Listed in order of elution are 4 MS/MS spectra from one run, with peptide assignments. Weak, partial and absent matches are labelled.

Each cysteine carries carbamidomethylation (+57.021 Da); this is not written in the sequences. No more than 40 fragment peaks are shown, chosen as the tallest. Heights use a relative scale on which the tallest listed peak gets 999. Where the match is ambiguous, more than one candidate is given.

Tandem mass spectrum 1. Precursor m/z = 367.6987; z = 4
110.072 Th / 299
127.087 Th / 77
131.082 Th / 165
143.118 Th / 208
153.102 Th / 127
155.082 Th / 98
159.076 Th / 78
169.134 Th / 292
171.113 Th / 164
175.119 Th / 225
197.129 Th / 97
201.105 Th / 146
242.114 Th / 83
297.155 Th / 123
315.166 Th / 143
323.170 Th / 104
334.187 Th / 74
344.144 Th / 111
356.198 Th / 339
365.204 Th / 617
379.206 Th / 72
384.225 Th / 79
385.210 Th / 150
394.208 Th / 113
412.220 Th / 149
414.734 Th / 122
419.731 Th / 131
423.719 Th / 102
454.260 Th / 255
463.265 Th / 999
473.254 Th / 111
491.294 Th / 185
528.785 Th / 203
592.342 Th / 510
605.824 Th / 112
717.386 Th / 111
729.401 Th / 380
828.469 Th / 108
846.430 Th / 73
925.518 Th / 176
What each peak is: y(1) (175.119) | y(4) (491.294) | y(5) (592.342) | y(6) (729.401) | y(6)++ (365.204) | y(7) (828.469) | y(7)++ (414.734) | y(8) (925.518) | y(8)++ (463.265) | y(9)++ (528.785) | y(10)+++ (385.210) | y(11)++ (605.824) | b(2) (171.113) | b(4) (315.166) | b(5) (412.220) | y(6)-H2O++ (356.198) | y(8)-H2O++ (454.260) | b(2)-H2O (153.102) | b(4)-H2O (297.155) | b(5)-H2O (394.208) | a(2) (143.118) | a(5) (384.225) | int. GP-CO (127.087) | int. AS-CO (131.082) | int. GP (155.082) | int. AS (159.076) | int. PV-CO (169.134) | int. PV (197.129) | int. SGP (242.114) | int. PVH (334.187) | imm(H) (110.072)
Suggested sequence: VASGPMPVHTTSKR
Match confidence: secure, 99%
Elemental formula: C62H106N20O19S
Observed mass: 1466.766 Da
Residues the ladder does not order: V1-A2, T11-K13

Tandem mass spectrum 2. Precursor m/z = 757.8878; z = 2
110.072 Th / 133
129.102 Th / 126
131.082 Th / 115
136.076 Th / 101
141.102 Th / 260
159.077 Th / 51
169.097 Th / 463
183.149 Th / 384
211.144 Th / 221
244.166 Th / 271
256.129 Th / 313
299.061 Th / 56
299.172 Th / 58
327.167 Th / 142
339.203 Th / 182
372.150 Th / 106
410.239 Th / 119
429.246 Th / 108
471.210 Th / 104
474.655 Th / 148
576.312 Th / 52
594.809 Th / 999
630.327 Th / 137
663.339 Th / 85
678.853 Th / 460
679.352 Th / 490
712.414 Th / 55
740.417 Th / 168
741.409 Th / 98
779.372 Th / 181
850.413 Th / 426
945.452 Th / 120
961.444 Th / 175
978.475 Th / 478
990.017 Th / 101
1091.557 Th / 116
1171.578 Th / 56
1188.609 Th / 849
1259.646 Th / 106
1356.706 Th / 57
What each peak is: y(2) (244.166) | y(6) (779.372) | y(7) (850.413) | y(8) (978.475) | y(9) (1091.557) | y(10) (1188.609) | y(10)++ (594.809) | y(11) (1259.646) | y(11)++ (630.327) | y(12) (1356.706) | y(12)++ (678.853) | b(2) (159.077) | b(3) (256.129) | b(4) (327.167) | y(1)-H2O (129.102) | y(8)-NH3 (961.444) | y(10)-NH3 (1171.578) | a(2) (131.082) | a(4) (299.172) | int. AP-CO (141.102) | int. AP (169.097) | int. PI-CO (183.149) | int. PI (211.144) | int. PIQ (339.203) | int. APIQ (410.239) | y(12)++ isotope (679.352)
Suggested sequence: SAPAPIQACLN(deam)FPK
Match confidence: secure, 99%
Elemental formula: C68H107N17O20S
Observed mass: 1513.761 Da
Residues the ladder does not order: S1-A2, C9-F12, P13-K14

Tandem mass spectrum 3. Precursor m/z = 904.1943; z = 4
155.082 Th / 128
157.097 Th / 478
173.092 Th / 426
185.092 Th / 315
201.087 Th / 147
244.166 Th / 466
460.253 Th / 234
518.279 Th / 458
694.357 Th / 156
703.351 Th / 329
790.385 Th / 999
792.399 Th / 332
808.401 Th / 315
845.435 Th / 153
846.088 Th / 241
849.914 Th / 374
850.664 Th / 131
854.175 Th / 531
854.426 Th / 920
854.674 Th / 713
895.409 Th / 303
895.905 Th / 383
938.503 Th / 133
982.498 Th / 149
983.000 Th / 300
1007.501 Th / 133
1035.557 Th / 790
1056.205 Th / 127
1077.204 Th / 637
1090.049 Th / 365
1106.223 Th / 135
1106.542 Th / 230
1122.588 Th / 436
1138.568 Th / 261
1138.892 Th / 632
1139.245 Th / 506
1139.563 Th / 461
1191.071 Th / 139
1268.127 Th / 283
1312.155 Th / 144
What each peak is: y(2) (244.166) | y(8) (938.503) | y(9) (1035.557) | y(9)++ (518.279) | y(10) (1122.588) | y(12)++ (694.357) | y(17)++ (982.498) | y(19)++ (1090.049) | y(22)++ (1268.127) | y(28)+++ (1077.204) | y(29)+++ (1106.223) | y(30)+++ (1138.568) | y(30)++++ (854.175) | b(2) (201.087) | a(2) (173.092) | y(30)++++ isotope (854.426) | y(30)++++ 2nd isotope (854.674) | y(17)++ isotope (983.000) | y(30)+++ isotope (1138.892)
Suggested sequence: EAPSPLM(ox)IHSPQMSQFQSLTHQSPPQQNVQPK
Match confidence: favoured, 75%
Alternative assignments: EAPSPLMIHSPQM(ox)SQFQSLTHQSPPQQNVQPK [outside chance, 15%]
Observed mass: 3612.748 Da

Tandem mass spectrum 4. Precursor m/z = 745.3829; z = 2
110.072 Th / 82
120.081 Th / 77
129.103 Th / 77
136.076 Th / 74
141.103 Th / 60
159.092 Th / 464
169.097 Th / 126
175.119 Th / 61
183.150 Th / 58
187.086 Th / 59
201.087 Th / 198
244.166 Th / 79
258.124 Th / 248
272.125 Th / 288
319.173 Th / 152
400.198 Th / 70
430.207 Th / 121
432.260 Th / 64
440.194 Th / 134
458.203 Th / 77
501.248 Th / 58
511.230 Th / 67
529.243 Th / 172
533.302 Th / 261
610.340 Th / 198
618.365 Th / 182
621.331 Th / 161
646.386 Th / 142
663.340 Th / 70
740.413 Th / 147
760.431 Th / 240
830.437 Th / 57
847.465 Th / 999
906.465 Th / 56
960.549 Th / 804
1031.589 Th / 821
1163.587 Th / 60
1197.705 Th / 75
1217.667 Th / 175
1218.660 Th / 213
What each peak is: y(1) (175.119) | y(3) (319.173) | y(4) (432.260) | y(5) (533.302) | y(6) (646.386) | y(7) (760.431) | y(8) (847.465) | y(9) (960.549) | y(10) (1031.589) | y(11) (1217.667) | b(2) (201.087) | b(3) (272.125) | b(4) (458.203) | b(5) (529.243) | y(8)-NH3 (830.437) | b(4)-H2O (440.194) | b(5)-H2O (511.230) | a(4) (430.207) | a(5) (501.248) | int. AW (258.124) | int. AAWA (400.198) | imm(W) (159.092) | y(11) isotope (1218.660)
Suggested sequence: EAAWAISNLTISGR as its M+1 isotope
Match confidence: probable, 90%
Elemental formula: C65H105N19O21
Observed mass: 1488.751 Da (M+1 peak)
Residues the ladder does not order: E1-A2, S12-G13

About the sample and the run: Sampled organism(s): Homo sapiens. Peptides were produced with trypsin as the protease. Ions fragmented via HCD.